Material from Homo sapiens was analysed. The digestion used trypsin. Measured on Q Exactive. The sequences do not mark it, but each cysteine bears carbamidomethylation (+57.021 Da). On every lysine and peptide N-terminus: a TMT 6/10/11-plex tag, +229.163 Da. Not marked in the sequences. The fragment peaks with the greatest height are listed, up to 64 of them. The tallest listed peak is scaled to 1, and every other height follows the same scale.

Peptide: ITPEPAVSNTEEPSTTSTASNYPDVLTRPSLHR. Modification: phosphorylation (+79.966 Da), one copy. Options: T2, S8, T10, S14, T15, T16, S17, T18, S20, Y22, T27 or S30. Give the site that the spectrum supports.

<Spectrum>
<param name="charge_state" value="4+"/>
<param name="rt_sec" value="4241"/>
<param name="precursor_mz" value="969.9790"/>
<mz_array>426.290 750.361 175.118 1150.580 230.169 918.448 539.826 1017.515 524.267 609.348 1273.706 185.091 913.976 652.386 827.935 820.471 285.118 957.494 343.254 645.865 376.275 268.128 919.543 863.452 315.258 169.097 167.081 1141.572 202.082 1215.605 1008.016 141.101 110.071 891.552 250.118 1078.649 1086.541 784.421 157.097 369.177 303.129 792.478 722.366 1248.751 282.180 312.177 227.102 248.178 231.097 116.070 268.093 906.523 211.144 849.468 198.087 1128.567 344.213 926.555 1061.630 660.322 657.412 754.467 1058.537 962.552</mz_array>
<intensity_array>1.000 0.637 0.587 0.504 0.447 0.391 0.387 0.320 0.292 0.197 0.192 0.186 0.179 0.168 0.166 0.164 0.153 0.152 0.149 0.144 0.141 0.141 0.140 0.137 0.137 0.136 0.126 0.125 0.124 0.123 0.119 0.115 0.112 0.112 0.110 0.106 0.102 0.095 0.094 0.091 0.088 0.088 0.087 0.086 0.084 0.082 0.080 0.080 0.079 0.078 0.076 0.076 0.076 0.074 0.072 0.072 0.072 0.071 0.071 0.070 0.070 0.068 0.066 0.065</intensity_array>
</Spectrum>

T2, not S8, is consistent with b_4+ at 750.361, b_6+ at 918.448 and b_7+ at 1017.515. Fits T2, not T10: b_4+ at 750.361, b_6+ at 918.448 and b_7+ at 1017.515. The observation of b_4+ at 750.361, b_6+ at 918.448 and y_21++ at 1150.580 is consistent with T2 and inconsistent with S14. Assigned site T2: IT[Phospho]PEPAVSNTEEPSTTSTASNYPDVLTRPSLHR.

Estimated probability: 99%
Peak annotations: 426.29: b_2-H3PO4+, 750.36: b_4+, 175.12: y_1+, 1150.58: y_21++, 230.17: tag ion, 918.45: b_6+, 539.83: y_9++, 1017.52: b_7+, 524.27: b_2+, 609.35: y_5+, 1273.71: y_11-NH3+, 185.09: internal-PS, 913.98: y_16++, 652.39: b_4-H3PO4+, 827.94: y_14++, 820.47: b_6-H3PO4+, 285.12: internal-SNT-H2O, 957.49: y_17++, 343.25: b_1+, 645.87: y_11++, 919.54: b_7-H3PO4+, 863.45: y_15++, 315.26: a_1+, 169.10: internal-PA, 167.08: internal-PS-H2O, 1141.57: y_21-H2O++, 202.08: internal-SN, 1008.02: y_18++, 141.10: internal-PA-CO, 110.07: immonium H, 1078.65: y_9+, 1086.54: b_8-H2O+, 784.42: y_13++, 157.10: internal-PS-CO, 303.13: internal-SNT, 722.37: a_4+, 312.18: y_2+, 227.10: internal-PE, 231.10: internal-TE, 849.47: y_7-NH3+, 1058.54: y_19++, 962.55: y_8-NH3+